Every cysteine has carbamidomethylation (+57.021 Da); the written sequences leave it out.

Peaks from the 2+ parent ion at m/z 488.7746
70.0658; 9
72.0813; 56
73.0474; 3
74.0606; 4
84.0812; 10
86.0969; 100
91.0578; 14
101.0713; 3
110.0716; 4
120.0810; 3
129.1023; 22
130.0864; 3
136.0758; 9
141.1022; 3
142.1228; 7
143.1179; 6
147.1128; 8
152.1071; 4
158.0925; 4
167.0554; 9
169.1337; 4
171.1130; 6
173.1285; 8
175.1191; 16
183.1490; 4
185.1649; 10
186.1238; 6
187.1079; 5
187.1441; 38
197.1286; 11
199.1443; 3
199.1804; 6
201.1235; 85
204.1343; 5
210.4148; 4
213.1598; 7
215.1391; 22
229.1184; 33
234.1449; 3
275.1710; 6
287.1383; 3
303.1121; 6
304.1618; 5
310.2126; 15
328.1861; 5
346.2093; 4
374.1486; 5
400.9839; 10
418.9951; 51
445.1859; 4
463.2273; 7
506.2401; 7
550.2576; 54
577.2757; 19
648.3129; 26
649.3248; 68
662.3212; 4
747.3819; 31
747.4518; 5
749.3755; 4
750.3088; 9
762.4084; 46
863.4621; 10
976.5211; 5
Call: LTIVSSNSR
P(correct): 99%
PTMs: none
Elemental formula: C40H73N13O15
Monoisotopic mass: 975.5349 Da
Explained intensity: 49%
Bond coverage: 6 of 8
Protein match: Uncharacterized protein (NVIE_000620, A0A060HFU0)
Location: 138-146
Organism: Nitrososphaera viennensis
Precursor neutral mass: 975.535 Da
Residues whose order the peaks leave open: S6-S8
Assigned peaks:
* 86.0969 = imm L/I
* 649.3248 = y6
* 72.0813 = imm V
* 550.2576 = y5
* 762.4084 = y7
* 187.1441 = a2
* 215.1391 = b2
* 175.1191 = y1
* 310.2126 = b3-H2O
* 197.1286 = b2-H2O
* 185.1649 = IV-CO internal
* 863.4621 = y8
* 463.2273 = y4
* 213.1598 = IV internal
* 187.1079 = VS internal
* 158.0925 = y1-NH3
* 74.0606 = imm T

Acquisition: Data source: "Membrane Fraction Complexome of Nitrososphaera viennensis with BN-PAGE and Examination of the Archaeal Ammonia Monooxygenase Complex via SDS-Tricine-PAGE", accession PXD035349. Species sampled: Nitrososphaera viennensis EN76. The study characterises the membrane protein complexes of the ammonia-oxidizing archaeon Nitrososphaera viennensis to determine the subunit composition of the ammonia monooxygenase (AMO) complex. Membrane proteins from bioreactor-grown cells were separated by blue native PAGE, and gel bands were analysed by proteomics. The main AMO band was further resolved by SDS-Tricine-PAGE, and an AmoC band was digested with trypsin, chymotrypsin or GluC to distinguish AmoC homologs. Recorded for this sample: strain: EN76; material: membrane fraction; medium: freshwater medium with ammonium chloride and pyruvate; setting: continuous bioreactor culture; extract: n-dodecyl-beta-D-maltoside solubilised membrane proteins, gel bands. Digestion of the proteins employed trypsin. Measured on Q Exactive HF. The peak lists were processed by MaxQuant, which moves fragments of known charge to their 1+ m/z.